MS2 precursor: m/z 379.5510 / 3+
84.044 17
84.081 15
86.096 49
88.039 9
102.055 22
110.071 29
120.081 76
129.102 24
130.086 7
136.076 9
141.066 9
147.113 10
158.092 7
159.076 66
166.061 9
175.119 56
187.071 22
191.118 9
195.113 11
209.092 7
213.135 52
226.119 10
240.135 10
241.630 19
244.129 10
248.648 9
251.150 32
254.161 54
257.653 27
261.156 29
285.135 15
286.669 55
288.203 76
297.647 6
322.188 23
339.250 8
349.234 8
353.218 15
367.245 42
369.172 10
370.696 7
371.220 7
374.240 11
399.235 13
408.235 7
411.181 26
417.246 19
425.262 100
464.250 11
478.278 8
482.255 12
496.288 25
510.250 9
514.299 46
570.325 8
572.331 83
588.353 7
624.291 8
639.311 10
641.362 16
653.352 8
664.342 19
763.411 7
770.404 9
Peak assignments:
- y1, 147.113
- y2, 261.156
- y3, 374.240
- y5, 570.325
- y6, 641.362
- y7, 770.404
- b2, 254.161
- b3, 367.245
- b4, 496.288
- b4++, 248.648
- b6, 664.342
- b7, 763.411
- y1-H2O, 129.102
- y1-NH3, 130.086
- y2-NH3, 244.129
- b3-H2O, 349.234
- b3-H2O++, 175.119
- b4-H2O, 478.278
- b4-NH3++, 240.135
- a3, 339.250
- Imm-E-H2O, 84.044
- Imm-K-NH3, 84.081
- Imm-L/I, 86.096
- Imm-E, 102.055
Possible identities: {"RPIEAN(-nh3)VINK": "more likely than not"}
Observed mass: 1135.631 Da

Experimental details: Organism: Caenorhabditis elegans. Experimental condition: treatment: BS3 cross-linking; dose: 0.5 mM BS3; extract: in-gel trypsin digest of cross-linked bands. Proteolysis: trypsin. Spectrometer: Orbitrap Ascend.